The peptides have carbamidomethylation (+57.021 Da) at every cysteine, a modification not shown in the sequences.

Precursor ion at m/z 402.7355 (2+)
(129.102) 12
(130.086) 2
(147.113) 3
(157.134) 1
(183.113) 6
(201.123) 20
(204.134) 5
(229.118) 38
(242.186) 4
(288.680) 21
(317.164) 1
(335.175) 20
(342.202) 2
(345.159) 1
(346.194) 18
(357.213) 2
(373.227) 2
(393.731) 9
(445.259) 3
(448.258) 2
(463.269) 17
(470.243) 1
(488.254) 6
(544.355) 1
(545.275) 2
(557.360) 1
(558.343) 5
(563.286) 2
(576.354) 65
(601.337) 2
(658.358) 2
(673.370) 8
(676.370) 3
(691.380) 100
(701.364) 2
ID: IDLKMGK (99%)
Modifications: none; Precursor error: -1.3 ppm; Cleavages seen: 6 of 6; Observed mass: 803.456 Da
Assigned peaks: 129.102 = y1-H2O, 130.086 = y1-NH3, 147.113 = y1, 201.123 = a2, 204.134 = y2, 229.118 = b2, 242.186 = LK internal, 288.680 = y5^2, 317.164 = y3-H2O, 335.175 = y3, 342.202 = b3, 346.194 = y6^2, 357.213 = DLK internal, 373.227 = LKM internal, 393.731 = parent-H2O^2, 445.259 = y4-H2O, 463.269 = y4, 488.254 = DLKM internal, 576.354 = y5, 601.337 = b5, 658.358 = b6, 673.370 = y6-H2O, 691.380 = y6

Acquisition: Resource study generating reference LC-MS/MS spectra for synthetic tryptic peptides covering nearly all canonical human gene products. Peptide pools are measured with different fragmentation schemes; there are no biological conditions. Sample conditions: run type: standard. Fragmentation by HCD. Sample: chemically synthesised peptides.